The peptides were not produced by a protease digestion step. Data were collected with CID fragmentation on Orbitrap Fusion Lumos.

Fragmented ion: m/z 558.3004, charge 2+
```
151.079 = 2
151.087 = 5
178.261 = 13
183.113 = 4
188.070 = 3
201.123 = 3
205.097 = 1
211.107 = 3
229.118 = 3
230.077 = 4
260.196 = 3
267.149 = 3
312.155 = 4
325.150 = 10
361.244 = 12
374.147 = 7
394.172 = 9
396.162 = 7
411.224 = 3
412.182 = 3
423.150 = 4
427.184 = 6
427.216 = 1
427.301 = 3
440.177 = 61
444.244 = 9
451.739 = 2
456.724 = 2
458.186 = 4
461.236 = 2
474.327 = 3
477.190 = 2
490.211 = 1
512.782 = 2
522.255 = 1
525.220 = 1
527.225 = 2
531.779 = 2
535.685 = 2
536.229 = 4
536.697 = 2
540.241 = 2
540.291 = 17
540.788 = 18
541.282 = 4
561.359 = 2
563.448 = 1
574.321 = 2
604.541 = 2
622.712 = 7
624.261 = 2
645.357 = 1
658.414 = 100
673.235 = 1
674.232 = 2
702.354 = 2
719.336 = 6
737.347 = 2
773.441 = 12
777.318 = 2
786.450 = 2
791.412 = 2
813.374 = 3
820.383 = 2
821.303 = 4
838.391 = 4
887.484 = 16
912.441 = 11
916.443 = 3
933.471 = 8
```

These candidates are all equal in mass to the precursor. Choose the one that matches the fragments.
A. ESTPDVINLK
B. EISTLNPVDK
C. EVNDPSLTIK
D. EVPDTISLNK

EVNDPSLTIK, option C. Number of matched b and y ions: 1 for A, 1 for B, 10 for C and 3 for D.

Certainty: very strong, 99%
Annotation:
| m/z | ion |
|---|---|
| 201.12 | a2+ |
| 211.11 | b2-H2O+ |
| 229.12 | b2+ |
| 230.08 | ND internal |
| 260.20 | y2+ |
| 325.15 | b3-H2O+ |
| 361.24 | y3+ |
| 440.18 | b4-H2O+ |
| 444.24 | y8++ |
| 458.19 | b4+ |
| 474.33 | y4+ |
| 561.36 | y5+ |
| 624.26 | b6-H2O+ |
| 658.41 | y6+ |
| 737.35 | b7-H2O+ |
| 773.44 | y7+ |
| 838.39 | b8-H2O+ |
| 887.48 | y8+ |